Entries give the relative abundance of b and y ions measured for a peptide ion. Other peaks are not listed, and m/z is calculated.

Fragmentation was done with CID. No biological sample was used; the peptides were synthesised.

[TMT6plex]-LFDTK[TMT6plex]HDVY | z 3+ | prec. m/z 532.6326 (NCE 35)
605.350	100% b3
600.861	73% b6(2+)
658.374	73% b7(2+)
496.274	55% y6(2+)
707.908	9% b8(2+)

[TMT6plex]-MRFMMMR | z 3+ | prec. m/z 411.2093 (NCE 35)
529.254	100% b6(2+)
437.200	74% y3
463.734	70% b5(2+)
568.240	39% y4
259.160	38% b2(2+)
175.119	32% y1
398.214	29% b4(2+)
306.159	24% y2
715.309	21% y5
361.211	16% b1
332.694	13% b3(2+)
436.209	6% y6(2+)
926.461	6% b5
358.158	5% y5(2+)
284.624	4% y4(2+)
517.312	4% b2
219.104	2% y3(2+)
664.380	2% b3
795.421	2% b4

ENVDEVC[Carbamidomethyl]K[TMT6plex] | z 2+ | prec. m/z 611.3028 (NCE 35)
536.306	100% y2
376.276	43% y1
635.375	35% y3
686.299	18% b6
879.444	18% y5
846.330	16% b7
440.226	11% y5(2+)
587.231	9% b5
764.417	7% y4
343.161	6% b3
489.760	5% y6(2+)
244.093	4% b2
458.188	3% b4
546.781	2% y7(2+)
978.513	2% y6
1092.556	1% y7

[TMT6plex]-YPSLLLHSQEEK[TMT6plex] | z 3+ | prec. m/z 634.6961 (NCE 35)
916.570	100% b6
849.452	98% y5
803.486	52% b5
493.759	46% y6(2+)
527.318	43% b7(2+)
570.834	39% b8(2+)
762.419	39% y4
505.318	36% y2
699.385	34% b10(2+)
690.402	29% b4
755.427	29% y11(2+)
376.276	25% y1
763.906	22% b11(2+)
393.234	15% b1
986.510	14% y6
606.843	12% y8(2+)
550.301	8% y7(2+)
577.318	4% b3
490.286	3% b2
1053.629	3% b7
1099.594	3% y7
663.385	2% y9(2+)
706.901	1% y10(2+)

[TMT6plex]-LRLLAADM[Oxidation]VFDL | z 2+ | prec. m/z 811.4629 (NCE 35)
745.916	100% b11(2+)
491.816	31% b7(2+)
688.402	24% b10(2+)
614.868	17% b9(2+)
565.334	16% b8(2+)
982.625	16% b7
755.328	9% y6
725.523	5% b4
1228.729	5% b9
640.301	3% y5
796.561	3% b5
867.598	3% b6
394.197	2% y3
1129.660	2% b8

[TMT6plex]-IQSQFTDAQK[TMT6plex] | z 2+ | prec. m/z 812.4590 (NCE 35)
575.371	100% y3
1049.547	88% b7
1153.605	24% y8
1281.664	22% y9
376.276	19% y1
471.313	19% b2
686.403	19% b4
791.446	18% y5
938.514	18% y6
343.254	17% b1
1248.642	13% b9
558.345	10% b3
504.334	9% y2
690.398	9% y4
833.472	9% b5
1120.584	7% b8
934.520	6% b6
1066.573	5% y7

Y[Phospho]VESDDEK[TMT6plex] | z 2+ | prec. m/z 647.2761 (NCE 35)
822.404	100% y5
376.276	92% y1
620.345	84% y3
343.105	65% b2
951.447	62% y6
735.372	45% y4
476.227	36% y6(2+)
559.180	35% b4
505.318	29% y2
472.148	22% b3
918.276	22% b7
674.207	20% b5
789.234	13% b6
411.706	4% y5(2+)
525.761	3% y7(2+)

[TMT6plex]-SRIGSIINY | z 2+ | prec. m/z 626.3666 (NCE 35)
535.830	100% b8(2+)
478.808	36% b7(2+)
956.609	26% b7
422.266	14% b6(2+)
843.525	13% b6
296.124	8% y2
473.303	7% b2
609.324	5% y5
1070.652	5% b8
365.724	4% b5(2+)
409.208	4% y3
935.531	4% y8
522.292	3% y4
586.387	3% b3
643.409	3% b4
730.441	3% b5
182.081	1% y1
317.202	1% b1
779.430	1% y7

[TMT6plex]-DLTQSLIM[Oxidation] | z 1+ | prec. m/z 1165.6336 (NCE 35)
1000.588	100% b7
887.504	44% b6
774.419	15% b5
687.387	10% b4
559.329	4% b3
458.281	3% b2
345.197	2% b1